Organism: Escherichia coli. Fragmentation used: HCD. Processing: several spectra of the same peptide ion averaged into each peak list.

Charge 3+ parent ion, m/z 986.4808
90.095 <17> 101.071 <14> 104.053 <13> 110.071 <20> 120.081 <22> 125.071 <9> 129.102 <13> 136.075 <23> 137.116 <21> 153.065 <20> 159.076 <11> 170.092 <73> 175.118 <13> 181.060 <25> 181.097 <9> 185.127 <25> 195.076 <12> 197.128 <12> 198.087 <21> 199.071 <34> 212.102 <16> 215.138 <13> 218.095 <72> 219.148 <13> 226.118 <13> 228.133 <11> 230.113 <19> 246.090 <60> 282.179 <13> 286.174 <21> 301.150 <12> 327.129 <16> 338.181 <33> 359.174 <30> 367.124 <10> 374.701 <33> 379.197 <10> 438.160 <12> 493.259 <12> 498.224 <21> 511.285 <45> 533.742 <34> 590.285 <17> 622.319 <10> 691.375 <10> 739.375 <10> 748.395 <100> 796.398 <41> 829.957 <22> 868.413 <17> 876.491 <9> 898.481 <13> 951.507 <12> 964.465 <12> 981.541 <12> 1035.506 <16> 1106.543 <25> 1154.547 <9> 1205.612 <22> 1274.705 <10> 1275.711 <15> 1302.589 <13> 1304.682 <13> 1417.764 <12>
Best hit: NMIT[GG]GAAQMDGAILVVAATDGPMPQTR[GG] (toss-up, 50%); or TQADAWDINQGHQSARAGTYATTLPAGR (long shot, 10%)
The evidence is split between these peptides.
Explained peaks for the leading candidate: a2 = 218.095; b2 = 246.090; b3 = 359.174; Imm-Q = 101.071; Imm-M = 104.053